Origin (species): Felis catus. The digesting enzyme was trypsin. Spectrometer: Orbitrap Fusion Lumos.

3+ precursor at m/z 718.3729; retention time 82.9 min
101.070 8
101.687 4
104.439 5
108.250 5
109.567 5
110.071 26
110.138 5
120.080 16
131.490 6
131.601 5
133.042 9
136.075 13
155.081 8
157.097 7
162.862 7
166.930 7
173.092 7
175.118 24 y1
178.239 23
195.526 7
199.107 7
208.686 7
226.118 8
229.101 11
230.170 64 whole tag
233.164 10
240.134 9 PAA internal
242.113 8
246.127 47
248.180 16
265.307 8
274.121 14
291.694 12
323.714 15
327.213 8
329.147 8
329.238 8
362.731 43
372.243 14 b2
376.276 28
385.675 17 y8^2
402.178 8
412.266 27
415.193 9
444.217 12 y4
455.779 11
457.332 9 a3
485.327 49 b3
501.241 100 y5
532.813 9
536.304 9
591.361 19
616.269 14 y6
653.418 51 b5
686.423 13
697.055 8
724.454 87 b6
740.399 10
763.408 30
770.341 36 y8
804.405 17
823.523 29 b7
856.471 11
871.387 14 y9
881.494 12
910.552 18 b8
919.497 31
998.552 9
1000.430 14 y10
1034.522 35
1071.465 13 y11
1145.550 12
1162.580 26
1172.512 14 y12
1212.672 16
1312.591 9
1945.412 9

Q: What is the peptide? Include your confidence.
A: [+229.1629]-AAIPAAVSATAETPGN[+0.9840]GPGDR
How sure: very high, 99%

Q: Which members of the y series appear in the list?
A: y1, y4, y5, y6, y8, y9, y10, y11 and y12.